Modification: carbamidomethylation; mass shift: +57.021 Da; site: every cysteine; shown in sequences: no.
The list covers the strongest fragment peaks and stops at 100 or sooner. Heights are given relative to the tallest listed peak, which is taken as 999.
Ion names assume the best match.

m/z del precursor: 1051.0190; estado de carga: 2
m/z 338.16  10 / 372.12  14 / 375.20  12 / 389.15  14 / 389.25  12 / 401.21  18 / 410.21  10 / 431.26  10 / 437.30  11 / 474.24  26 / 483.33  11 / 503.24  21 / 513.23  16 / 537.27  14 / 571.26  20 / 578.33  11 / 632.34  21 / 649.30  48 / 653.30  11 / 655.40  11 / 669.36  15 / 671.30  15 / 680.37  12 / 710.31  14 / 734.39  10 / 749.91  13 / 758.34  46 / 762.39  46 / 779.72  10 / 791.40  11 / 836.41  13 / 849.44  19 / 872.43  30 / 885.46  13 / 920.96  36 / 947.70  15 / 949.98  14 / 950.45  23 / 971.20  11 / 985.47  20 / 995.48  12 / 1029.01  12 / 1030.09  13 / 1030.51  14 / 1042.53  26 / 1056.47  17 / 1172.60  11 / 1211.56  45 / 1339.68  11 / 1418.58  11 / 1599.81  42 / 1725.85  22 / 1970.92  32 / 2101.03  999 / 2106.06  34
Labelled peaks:
513.23 y4
671.30 y6
758.34 y7
1211.56 y12
1599.81 y15
885.46 y17^2
949.98 y18^2
389.15 b4
649.30 b6
762.39 b7
1725.85 b17
920.96 b18^2
985.47 b19^2
653.30 y6-18
791.40 y15-18^2
734.39 a7
2101.03 precursor
Proposed peptides:
1) AMEGIFIKPGADLSTGHDEL: 99%
Modifications: none | Monoisotopic mass: 2100.0198 Da | Share of listed intensity explained: 70% | Order taken from the database: A1-M2, P9-L13, T15-G16

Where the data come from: Sample species: Mus musculus. Recorded for this sample: material: sperm from caudal epididymis; time: 8 weeks old; multiplexed genotypes: Tmem232 knockout and wild type. Digest: trypsin. Spectrometer: timsTOF Pro. Note that fragments of known charge are reported as if singly charged.